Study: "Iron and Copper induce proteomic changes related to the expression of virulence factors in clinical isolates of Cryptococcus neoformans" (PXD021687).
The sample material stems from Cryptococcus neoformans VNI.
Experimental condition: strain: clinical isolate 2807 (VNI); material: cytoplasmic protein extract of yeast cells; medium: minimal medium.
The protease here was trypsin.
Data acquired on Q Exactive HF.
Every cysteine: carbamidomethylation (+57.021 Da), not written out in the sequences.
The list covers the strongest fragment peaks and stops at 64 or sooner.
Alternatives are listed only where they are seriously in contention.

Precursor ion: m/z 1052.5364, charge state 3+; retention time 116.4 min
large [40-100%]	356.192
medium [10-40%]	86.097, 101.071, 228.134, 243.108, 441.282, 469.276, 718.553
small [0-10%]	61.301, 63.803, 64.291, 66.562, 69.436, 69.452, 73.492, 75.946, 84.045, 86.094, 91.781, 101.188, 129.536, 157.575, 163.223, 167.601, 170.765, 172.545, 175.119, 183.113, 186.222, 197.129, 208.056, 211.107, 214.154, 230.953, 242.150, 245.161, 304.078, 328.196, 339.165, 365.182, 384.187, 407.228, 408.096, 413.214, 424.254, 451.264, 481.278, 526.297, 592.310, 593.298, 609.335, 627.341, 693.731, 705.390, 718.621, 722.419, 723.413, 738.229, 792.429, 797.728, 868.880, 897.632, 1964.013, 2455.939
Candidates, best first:
* INQIGTISESIQAVQLAQSNGWGIM(ox)TSHR, probability 60%
Neutral mass: 3154.587 Da
Matched peaks: immonium E-H2O = 84.045, immonium L/I = 86.097, immonium Q = 101.071, y_1 = 175.119, b_2-NH3 = 211.107, int(QI-CO) = 214.154, b_2 = 228.134, int(QI) = 242.150, int(NQ) = 243.108, a_3 = 328.196, b_3-NH3 = 339.165, b_3 = 356.192, int(NQIG) = 413.214, a_4 = 441.282, b_4-H2O = 451.264, b_4 = 469.276, b_5 = 526.297, b_6-H2O = 609.335, b_6 = 627.341, b_7-H2O = 722.419